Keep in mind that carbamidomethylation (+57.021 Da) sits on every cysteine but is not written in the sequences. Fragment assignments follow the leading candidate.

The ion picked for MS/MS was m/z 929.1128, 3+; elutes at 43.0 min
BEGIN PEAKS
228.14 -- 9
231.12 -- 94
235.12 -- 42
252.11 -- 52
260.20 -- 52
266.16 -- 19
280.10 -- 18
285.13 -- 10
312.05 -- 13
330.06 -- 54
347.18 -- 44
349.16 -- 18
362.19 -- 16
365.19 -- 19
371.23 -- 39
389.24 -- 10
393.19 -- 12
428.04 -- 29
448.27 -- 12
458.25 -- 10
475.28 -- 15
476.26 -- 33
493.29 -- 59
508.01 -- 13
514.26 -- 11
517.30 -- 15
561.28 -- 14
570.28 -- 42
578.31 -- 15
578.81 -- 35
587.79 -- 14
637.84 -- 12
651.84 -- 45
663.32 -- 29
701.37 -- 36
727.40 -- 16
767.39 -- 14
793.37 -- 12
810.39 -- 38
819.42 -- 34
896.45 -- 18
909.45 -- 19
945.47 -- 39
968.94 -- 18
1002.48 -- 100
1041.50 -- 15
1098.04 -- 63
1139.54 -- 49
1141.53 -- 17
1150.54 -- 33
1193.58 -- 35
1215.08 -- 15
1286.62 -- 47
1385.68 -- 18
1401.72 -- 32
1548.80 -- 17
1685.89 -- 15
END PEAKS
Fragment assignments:
m/z 260.20: y2
m/z 389.24: y3
m/z 517.30: y4
m/z 819.42: y8
m/z 266.16: b2
m/z 493.29: b4
m/z 727.40: b6
m/z 578.31: b10^2+
m/z 651.84: b11^2+
m/z 1401.72: b12
m/z 701.37: b12^2+
m/z 1548.80: b13
m/z 1685.89: b14
m/z 371.23: y3-18
m/z 945.47: y10-98
m/z 1002.48: y11-98
m/z 1139.54: y12-98
m/z 570.28: y12-98^2+
m/z 1286.62: y13-98
m/z 1385.68: y14-98
m/z 1098.04: y21-98^2+
m/z 362.19: b3-18
m/z 475.28: b4-18
m/z 476.26: b4-17
m/z 896.45: prec-98^3+
m/z 228.14: internal-NL
m/z 235.12: internal-PH
m/z 252.11: internal-HN
m/z 285.13: internal-FH
m/z 349.16: internal-PHN
m/z 365.19: internal-HNL
m/z 663.32: internal-PHNSLN
Call: KHNLPHNSLNFVFHGGS[Phospho]GSSAQEIK
Est. probability: 75%
Close rivals: KHNLPHNSLNFVFHGGSGSS[Phospho]AQEIK 10%; KHNLPHNSLNFVFHGGSGS[Phospho]SAQEIK 10%
Same sequence; the site is what is uncertain.
Measured neutral mass: 2784.317 Da

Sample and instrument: The sample under study is from Klebsiella pneumoniae. Sample details: extract: phosphopeptide enrichment. Protease: trypsin. Data acquired on TripleTOF 5600.